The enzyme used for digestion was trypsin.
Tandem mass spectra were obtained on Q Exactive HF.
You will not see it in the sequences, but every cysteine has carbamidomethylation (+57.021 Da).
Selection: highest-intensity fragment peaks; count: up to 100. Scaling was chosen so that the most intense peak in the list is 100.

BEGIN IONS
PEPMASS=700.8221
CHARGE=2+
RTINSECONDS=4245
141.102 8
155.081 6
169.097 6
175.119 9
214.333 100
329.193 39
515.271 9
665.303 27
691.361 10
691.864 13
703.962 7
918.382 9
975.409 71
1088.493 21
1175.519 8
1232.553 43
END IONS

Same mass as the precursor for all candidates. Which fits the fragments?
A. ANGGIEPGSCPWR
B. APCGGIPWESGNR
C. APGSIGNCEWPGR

(C)
Matched b and y ions stand at 2 for A, 4 for B and 10 for C.

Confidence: secure
Fragment ions:
m/z 175.119: y1
m/z 329.193: y3
m/z 515.271: y4
m/z 918.382: y7
m/z 975.409: y8
m/z 1088.493: y9
m/z 1175.519: y10
m/z 1232.553: y11
m/z 665.303: y12^2+
m/z 169.097: b2
m/z 141.102: a2
m/z 155.081: internal-PG